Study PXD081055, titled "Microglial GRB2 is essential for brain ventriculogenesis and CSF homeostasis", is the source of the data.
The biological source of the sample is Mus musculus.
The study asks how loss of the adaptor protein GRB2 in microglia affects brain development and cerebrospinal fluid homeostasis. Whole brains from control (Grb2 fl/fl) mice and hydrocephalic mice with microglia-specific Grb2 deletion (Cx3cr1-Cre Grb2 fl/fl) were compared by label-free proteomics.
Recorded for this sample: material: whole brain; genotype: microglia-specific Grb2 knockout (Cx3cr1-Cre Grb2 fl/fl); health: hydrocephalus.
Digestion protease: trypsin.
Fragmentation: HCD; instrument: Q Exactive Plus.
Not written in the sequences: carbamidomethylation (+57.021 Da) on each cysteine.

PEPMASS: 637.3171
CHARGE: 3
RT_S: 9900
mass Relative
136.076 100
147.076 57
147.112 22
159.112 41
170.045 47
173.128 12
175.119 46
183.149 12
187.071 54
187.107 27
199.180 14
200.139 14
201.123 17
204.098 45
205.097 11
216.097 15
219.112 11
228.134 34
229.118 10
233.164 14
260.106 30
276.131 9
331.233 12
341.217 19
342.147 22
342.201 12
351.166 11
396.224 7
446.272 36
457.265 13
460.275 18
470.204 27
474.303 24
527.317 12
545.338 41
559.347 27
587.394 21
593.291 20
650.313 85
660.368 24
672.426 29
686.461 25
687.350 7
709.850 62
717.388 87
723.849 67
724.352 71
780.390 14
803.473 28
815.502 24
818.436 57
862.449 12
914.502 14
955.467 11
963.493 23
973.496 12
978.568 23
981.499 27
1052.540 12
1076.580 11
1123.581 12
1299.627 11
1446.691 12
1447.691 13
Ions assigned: 147.08 = y(1)+ +Q | 204.10 = y(2)+ +G | 351.17 = y(3)+ +F | 216.10 = b(3)+ +SGA | 973.50 = b(9)+ | 593.29 = b(11)++ +PD | 1299.63 = b(12)+ +N | 650.31 = b(12)++ | 1446.69 = b(13)+ +F | 723.85 = b(13)++ | 780.39 = b(14)++ +I | 187.07 = y(2)-NH3+ | 1052.54 = b(10)-H2O+ | 955.47 = parent++ | 724.35 = b(13)++ iso1 | 1447.69 = b(13)+ iso1
Best candidate: SGAFGHLFRPDNFIFGQ (99%)
Mods: none
Elemental formula: C90H124N24O23
Monoisotopic mass: 1908.9271 Da
Mass error: +1.2 ppm
Bond coverage: 8 of 16
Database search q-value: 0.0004
Protein's organism: Mus musculus
Neutral mass: 1908.929 Da
Cleavage: one end was not made by the enzyme
Order not shown by the fragments: S1-A3, F4-R9, P10-D11